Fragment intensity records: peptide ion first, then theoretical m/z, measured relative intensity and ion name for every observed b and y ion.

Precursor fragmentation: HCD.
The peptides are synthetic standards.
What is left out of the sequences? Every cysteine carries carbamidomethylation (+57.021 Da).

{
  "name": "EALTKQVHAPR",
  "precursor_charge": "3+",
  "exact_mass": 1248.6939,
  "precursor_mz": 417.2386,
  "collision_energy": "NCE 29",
  "mz": [175.119, 201.087, 240.638, 272.172, 290.172, 343.209, 354.201, 418.248, 468.772, 480.268, 525.314, 560.833, 579.336, 707.395, 835.490],
  "i": [0.26, 0.19, 0.28, 0.36, 0.06, 0.76, 0.12, 0.57, 1.00, 0.78, 0.43, 0.09, 0.44, 0.53, 0.08],
  "ion": ["y1", "b2", "y4 2+", "y2", "y5 2+", "y3", "y6 2+", "y7 2+", "y8 2+", "y4", "y9 2+", "y10 2+", "y5", "y6", "y7"]
}

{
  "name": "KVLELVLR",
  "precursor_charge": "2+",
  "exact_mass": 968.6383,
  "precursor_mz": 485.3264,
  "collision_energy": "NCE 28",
  "mz": [175.119, 228.171, 288.203, 341.255, 387.271, 470.297, 500.355, 583.381, 629.398, 682.450, 742.482, 795.534, 841.551],
  "i": [0.05, 0.12, 0.03, 0.04, 0.05, 0.03, 0.14, 0.01, 0.23, 0.02, 1.00, 0.02, 0.48],
  "ion": ["y1", "b2", "y2", "b3", "y3", "b4", "y4", "b5", "y5", "b6", "y6", "b7", "y7"]
}

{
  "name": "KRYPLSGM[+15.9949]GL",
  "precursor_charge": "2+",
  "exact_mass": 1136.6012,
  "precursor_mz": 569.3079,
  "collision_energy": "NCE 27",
  "mz": [132.102, 189.123, 285.203, 336.159, 373.221, 393.180, 401.732, 448.267, 475.250, 480.212, 503.761, 545.319, 593.296, 658.404, 690.349, 745.436, 802.457, 853.412, 949.492, 1009.514],
  "i": [0.13, 0.36, 0.26, 0.23, 0.04, 0.13, 0.12, 0.25, 1.00, 0.26, 0.70, 0.06, 0.03, 0.70, 0.27, 0.32, 0.49, 0.29, 0.28, 0.17],
  "ion": ["y1", "y2", "b2", "y3", "b6 2+", "y4", "b7 2+", "b3", "b8 2+", "y5", "b9 2+", "b4", "y6", "b5", "y7", "b6", "b7", "y8", "b8", "y9"]
}

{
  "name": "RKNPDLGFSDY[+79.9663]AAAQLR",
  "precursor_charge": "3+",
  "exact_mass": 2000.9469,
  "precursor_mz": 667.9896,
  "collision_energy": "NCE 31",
  "mz": [175.119, 285.203, 288.203, 306.167, 362.709, 391.219, 399.246, 416.262, 464.754, 487.299, 494.218, 508.270, 537.734, 558.336, 565.783, 611.326, 629.373, 639.779, 687.298, 722.816, 724.410, 758.335, 781.432, 793.854, 802.361, 872.403, 928.500, 987.430, 1015.532, 1074.462, 1130.559, 1221.530, 1278.551, 1373.589],
  "i": [0.23, 0.08, 0.23, 0.29, 0.14, 0.09, 0.29, 0.37, 0.23, 0.78, 0.12, 0.11, 0.39, 1.00, 0.50, 0.54, 0.95, 0.02, 0.25, 0.14, 0.27, 0.11, 0.52, 0.05, 0.08, 0.67, 0.55, 0.59, 0.13, 0.81, 0.06, 0.07, 0.18, 0.02],
  "ion": ["y1", "b2", "y2", "b5 2+", "b6 2+", "b7 2+", "b3", "y3", "b8 2+", "y4", "y8 2+", "b9 2+", "y9 2+", "y5", "b10 2+", "b5", "y6", "y11 2+", "b11 2+", "b12 2+", "b6", "b13 2+", "b7", "b14 2+", "y14 2+", "y7", "b8", "y8", "b9", "y9", "b10", "y10", "y11", "b11"]
}

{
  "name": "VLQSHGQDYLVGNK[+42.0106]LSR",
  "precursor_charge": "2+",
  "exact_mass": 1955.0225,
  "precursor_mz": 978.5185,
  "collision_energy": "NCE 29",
  "mz": [175.119, 213.160, 262.151, 341.218, 375.235, 565.309, 622.331, 659.383, 716.405, 750.389, 764.897, 808.413, 815.473, 865.416, 872.442, 928.557, 928.984, 1028.480, 1091.621, 1141.564, 1206.648, 1240.632, 1334.706, 1391.728, 1528.787, 1615.819, 1694.886],
  "i": [0.06, 0.08, 0.06, 0.08, 0.16, 0.26, 0.15, 0.07, 0.74, 0.16, 0.68, 0.58, 0.41, 0.27, 0.42, 0.27, 0.31, 0.21, 0.52, 0.22, 0.37, 0.24, 0.20, 1.00, 0.26, 0.21, 0.07],
  "ion": ["y1", "b2", "y2", "b3", "y3", "b5", "b6", "y5", "y6", "b7", "y13 2+", "y14 2+", "y7", "b8", "y15 2+", "y8", "y16 2+", "b9", "y9", "b10", "y10", "b11", "y11", "y12", "y13", "y14", "b15"]
}

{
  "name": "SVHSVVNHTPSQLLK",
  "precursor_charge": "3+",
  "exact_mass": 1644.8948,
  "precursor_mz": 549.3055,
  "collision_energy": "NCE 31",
  "mz": [147.113, 187.108, 260.197, 324.167, 343.216, 373.281, 393.740, 411.199, 430.722, 462.269, 501.340, 510.267, 519.291, 568.825, 573.289, 588.372, 609.336, 618.359, 637.318, 661.875, 685.424, 693.860, 723.378, 730.404, 786.472, 860.437, 923.531, 961.485, 1037.574],
  "i": [0.23, 0.11, 0.12, 0.32, 0.09, 0.06, 0.03, 0.09, 0.31, 0.05, 0.02, 0.10, 0.04, 0.04, 0.04, 0.06, 0.11, 0.04, 0.13, 0.24, 1.00, 0.06, 0.18, 0.21, 0.20, 0.03, 0.03, 0.03, 0.02],
  "ion": ["y1", "b2", "y2", "b3", "y6 2+", "y3", "y7 2+", "b4", "b8 2+", "y8 2+", "y4", "b5", "y9 2+", "y10 2+", "b11 2+", "y5", "b6", "y11 2+", "b12 2+", "y12 2+", "y6", "b13 2+", "b7", "y13 2+", "y7", "b8", "y8", "b9", "y9"]
}